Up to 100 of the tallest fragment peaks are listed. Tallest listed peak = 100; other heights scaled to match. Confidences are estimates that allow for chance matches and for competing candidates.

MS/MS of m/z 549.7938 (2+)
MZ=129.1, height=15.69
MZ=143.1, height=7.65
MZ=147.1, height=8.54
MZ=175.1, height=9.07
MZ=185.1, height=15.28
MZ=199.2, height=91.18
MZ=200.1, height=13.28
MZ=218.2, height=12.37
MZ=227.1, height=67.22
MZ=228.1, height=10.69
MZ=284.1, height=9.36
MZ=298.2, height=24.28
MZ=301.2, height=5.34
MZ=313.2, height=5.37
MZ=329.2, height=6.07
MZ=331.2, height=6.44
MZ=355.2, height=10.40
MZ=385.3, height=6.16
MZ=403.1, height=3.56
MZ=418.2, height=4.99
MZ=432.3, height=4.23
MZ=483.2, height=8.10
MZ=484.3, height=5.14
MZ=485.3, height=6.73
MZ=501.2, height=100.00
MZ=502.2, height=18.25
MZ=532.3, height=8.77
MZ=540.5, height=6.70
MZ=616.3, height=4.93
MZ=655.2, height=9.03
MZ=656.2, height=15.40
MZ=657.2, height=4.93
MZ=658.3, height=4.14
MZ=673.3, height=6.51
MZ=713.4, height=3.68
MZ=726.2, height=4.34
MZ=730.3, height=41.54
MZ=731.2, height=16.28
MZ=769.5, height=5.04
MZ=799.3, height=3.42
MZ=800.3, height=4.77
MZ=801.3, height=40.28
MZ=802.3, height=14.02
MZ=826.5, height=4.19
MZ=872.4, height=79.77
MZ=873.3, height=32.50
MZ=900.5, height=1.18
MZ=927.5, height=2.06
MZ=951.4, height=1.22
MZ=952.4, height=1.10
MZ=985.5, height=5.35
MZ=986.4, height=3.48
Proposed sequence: ILAAGGDPGEAK
P(correct): 0.99
Close rivals: none in contention
Elemental formula: C47H79N13O17 | Precursor error: +1.2 ppm | Bonds covered: 9 of 11 | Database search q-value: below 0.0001 | Observed mass: 1097.573 Da
Matched peaks: 147.1 = y1; 218.2 = y2; 501.2 = y5; 616.3 = y6; 673.3 = y7; 730.3 = y8; 801.3 = y9; 872.4 = y10; 985.5 = y11; 227.1 = b2; 298.2 = b3; 483.2 = b6; 952.4 = b11; 129.1 = y1-18; 329.2 = y3-18; 655.2 = y7-18; 656.2 = y7-17; 199.2 = a2; 502.2 = y5 isotope; 657.2 = y7-17 isotope; 731.2 = y8 isotope; 802.3 = y9 isotope; 873.3 = y10 isotope; 986.4 = y11 isotope

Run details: Digestion protease: trypsin. Fragmentation by HCD; spectra measured on Orbitrap Fusion. Fragments were measured at unit resolution, so match them within 0.5 m/z.